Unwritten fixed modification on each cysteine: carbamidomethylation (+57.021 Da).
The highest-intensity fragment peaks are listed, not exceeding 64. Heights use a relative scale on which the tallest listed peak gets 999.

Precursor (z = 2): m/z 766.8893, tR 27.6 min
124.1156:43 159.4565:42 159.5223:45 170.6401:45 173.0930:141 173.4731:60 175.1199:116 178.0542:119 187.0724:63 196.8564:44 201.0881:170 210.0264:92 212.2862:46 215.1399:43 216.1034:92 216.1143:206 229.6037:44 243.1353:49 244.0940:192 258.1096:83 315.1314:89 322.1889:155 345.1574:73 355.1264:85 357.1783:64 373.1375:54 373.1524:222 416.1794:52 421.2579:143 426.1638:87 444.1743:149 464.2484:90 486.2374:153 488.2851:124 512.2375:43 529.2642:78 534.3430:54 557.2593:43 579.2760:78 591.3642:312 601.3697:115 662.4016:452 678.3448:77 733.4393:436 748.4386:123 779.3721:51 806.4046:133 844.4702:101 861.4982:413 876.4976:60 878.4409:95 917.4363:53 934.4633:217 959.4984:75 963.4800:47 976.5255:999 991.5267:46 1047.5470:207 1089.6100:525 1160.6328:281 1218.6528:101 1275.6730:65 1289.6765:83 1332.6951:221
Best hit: AEGGEIDQAAGLVFR (very high, 99%)
Modified residues: none
Formula: C66H105N19O23
Monoisotopic mass: 1531.7631 Da
Error: +0.6 ppm
Stretches of unproven order: A1-E2
Assignments:
124.1156 43 ?
159.4565 42 ?
159.5223 45 ?
170.6401 45 ?
173.0930 141 a2
173.4731 60 ?
175.1199 116 y1
178.0542 119 ?
187.0724 63 int(EG)
196.8564 44 ?
201.0881 170 b2
210.0264 92 ?
212.2862 46 ?
215.1399 43 int(EI-28)
216.1034 92 ?
216.1143 206 ?
229.6037 44 ?
243.1353 49 int(EI)
244.0940 192 int(DQ)
258.1096 83 b3
315.1314 89 b4
322.1889 155 y2
345.1574 73 ?
355.1264 85 ?
357.1783 64 int(IDQ)
373.1375 54 int(EGGE)
373.1524 222 ?
416.1794 52 a5
421.2579 143 y3
426.1638 87 b5-18
444.1743 149 b5
464.2484 90 ?
486.2374 153 ?
488.2851 124 ?
512.2375 43 ?
529.2642 78 a6
534.3430 54 y4
557.2593 43 b6
579.2760 78 ?
591.3642 312 y5
601.3697 115 ?
662.4016 452 y6
678.3448 77 ?
733.4393 436 y7
748.4386 123 ?
779.3721 51 ?
806.4046 133 ?
844.4702 101 y8-17
861.4982 413 y8
876.4976 60 ?
878.4409 95 ?
917.4363 53 ?
934.4633 217 ?
959.4984 75 y9-17
963.4800 47 ?
976.5255 999 y9
991.5267 46 ?
1047.5470 207 ?
1089.6100 525 y10
1160.6328 281 ?
1218.6528 101 y11
1275.6730 65 y12
1289.6765 83 ?
1332.6951 221 y13

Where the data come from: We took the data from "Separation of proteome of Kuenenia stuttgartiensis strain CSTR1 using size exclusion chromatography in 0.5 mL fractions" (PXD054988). This one is from Candidatus Kuenenia stuttgartensis. Experimental condition: run type: fraction series; strain: CSTR1; material: cell extract; extract: size exclusion fraction F4 (0.5 mL); fraction: F4. Peptides were produced with trypsin as the protease. Note that the data were acquired on Orbitrap Fusion with HCD fragmentation.